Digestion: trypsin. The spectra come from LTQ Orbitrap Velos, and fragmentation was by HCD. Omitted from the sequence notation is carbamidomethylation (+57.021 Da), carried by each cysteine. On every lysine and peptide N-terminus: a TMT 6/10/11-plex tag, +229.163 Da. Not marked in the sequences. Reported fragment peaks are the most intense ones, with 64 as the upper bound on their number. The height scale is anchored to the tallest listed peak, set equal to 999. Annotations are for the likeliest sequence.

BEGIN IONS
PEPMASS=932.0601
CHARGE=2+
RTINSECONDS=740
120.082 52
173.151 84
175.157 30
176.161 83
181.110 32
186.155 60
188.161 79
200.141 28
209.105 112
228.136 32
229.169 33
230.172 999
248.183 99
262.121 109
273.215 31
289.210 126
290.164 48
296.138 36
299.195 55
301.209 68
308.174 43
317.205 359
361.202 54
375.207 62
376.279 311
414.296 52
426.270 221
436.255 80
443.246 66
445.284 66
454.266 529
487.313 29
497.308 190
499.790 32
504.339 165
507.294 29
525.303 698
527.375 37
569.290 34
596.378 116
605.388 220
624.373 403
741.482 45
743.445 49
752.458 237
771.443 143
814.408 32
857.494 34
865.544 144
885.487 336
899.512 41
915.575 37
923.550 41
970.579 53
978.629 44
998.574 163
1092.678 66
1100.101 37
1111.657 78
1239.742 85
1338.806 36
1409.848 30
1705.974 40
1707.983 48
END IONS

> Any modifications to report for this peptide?
No reportable modification.

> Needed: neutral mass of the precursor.
That works out to 1862.106 Da: (m/z − 1.00728) × 2.

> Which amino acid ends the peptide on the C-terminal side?
Residue: lysine (K).

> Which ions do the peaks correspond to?
120.082,F immonium
181.110,int HA-CO
200.141,int NI-CO
209.105,int HA
228.136,int NI
230.172,intact tag
262.121,int FN
289.210,a(1)
308.174,int HAV
317.205,b(1)
375.207,int FNI
376.279,y(1)
426.270,a(2)
436.255,b(2)-H2O
443.246,b(6)^2+
454.266,b(2)
487.313,y(2)-NH3
497.308,a(3)
499.790,b(7)^2+
504.339,y(2)
507.294,b(3)-H2O
525.303,b(3)
596.378,a(4)
605.388,y(3)
624.373,b(4)
743.445,a(5)
752.458,y(4)
771.443,b(5)
857.494,a(6)
865.544,y(5)
885.487,b(6)
923.550,parent-NH3^2+
970.579,a(7)
978.629,y(6)
998.574,b(7)
1092.678,y(7)
1111.657,b(8)
1239.742,y(8)
1338.806,y(9)
1409.848,y(10)

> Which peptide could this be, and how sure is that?
1. SHAVFNIIFTQK (confidence 0.99)

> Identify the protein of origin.
plus-end-directed kinesin ATPase (A0A8D0V1D6), residues 462 to 473; number of other genes with the same peptide: 14.